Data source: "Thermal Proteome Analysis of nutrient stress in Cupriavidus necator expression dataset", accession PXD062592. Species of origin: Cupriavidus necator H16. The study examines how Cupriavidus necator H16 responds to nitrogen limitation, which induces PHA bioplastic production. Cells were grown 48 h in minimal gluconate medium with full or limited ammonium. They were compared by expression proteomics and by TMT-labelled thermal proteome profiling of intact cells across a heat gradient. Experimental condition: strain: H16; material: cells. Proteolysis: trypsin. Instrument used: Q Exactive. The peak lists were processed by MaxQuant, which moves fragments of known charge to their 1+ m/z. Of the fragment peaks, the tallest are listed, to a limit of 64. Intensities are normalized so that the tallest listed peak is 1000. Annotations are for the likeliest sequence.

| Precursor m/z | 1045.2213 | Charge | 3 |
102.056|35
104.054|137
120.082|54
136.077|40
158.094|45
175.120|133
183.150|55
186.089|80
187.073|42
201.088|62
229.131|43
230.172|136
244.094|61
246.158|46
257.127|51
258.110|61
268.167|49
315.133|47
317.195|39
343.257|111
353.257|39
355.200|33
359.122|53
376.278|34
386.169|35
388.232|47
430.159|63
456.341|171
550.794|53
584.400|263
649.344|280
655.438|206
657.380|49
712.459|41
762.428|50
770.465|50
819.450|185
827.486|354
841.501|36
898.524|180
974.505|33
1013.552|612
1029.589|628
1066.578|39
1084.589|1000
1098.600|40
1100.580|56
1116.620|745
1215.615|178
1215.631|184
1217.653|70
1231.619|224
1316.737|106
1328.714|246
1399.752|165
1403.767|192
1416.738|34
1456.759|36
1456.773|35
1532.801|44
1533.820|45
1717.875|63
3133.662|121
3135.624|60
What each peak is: 102.056 is immonium E; 104.054 is immonium M; 120.082 is immonium F; 158.094 is y1-NH3; 175.120 is y1; 186.089 is internal-AGG; 187.073 is internal-DA; 201.088 is internal-AE; 229.131 is y2-NH3; 230.172 is whole tag; 244.094 is internal-AGD; 246.158 is y2; 257.127 is internal-QAG; 258.110 is internal-ADA; 268.167 is internal-PLG; 315.133 is internal-AGDA; 317.195 is y3; 343.257 is b1; 355.200 is internal-SPLG; 359.122 is internal-GDAD; 388.232 is y4; 456.341 is b2; 584.400 is b3; 649.344 is y7; 655.438 is b4; 712.459 is b5; 762.428 is y8; 819.450 is y9; 827.486 is b6; 898.524 is b7; 1013.552 is b8; 1029.589 is y11; 1066.578 is b9-H2O; 1084.589 is b9; 1116.620 is y12; 1231.619 is b10; 1316.737 is y14; 1403.767 is y15; 1532.801 is y16
Best hit: [TMT6plex]-LIQAGDADAM[Oxidation]LAGGAESTVSPLGIGGFAAAR via the M+1 peak
Est. probability: 0.90
Explained intensity: 79%
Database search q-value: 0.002
Taxon: Cupriavidus necator
Measured neutral mass: 3132.642 Da (M+1 peak)